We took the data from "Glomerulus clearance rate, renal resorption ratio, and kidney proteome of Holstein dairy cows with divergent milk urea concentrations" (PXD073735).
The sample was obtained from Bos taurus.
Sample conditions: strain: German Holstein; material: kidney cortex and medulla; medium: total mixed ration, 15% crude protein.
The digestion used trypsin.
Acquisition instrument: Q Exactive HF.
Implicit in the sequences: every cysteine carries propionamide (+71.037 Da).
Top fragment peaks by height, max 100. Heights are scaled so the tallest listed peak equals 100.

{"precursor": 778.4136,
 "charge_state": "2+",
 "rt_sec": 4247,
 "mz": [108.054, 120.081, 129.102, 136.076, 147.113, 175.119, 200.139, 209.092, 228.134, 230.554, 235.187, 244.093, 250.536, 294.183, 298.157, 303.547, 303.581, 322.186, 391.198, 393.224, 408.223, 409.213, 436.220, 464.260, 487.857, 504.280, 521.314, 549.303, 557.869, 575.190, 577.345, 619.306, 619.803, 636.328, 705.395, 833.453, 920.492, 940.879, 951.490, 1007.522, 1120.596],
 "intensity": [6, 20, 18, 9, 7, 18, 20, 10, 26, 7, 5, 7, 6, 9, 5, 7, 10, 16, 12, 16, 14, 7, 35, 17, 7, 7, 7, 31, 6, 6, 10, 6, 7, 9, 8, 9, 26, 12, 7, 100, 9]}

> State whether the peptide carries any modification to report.
Yes - cyclisation to pyroglutamate on the N-terminus.

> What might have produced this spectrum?
1) [Gln->pyro-Glu]-QPINISSQQLAAFR (0.99)

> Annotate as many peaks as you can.
120.081 is F immonium, 175.119 is y1, 200.139 is internal-IN-CO, 209.092 is b2, 228.134 is internal-IN, 294.183 is a3, 322.186 is y2, 393.224 is y3, 408.223 is a4, 436.220 is b4, 464.260 is y4, 549.303 is b5, 577.345 is y5, 619.306 is b6-NH3, 636.328 is b6, 705.395 is y6, 833.453 is y7, 920.492 is y8, 1007.522 is y9, 1120.596 is y10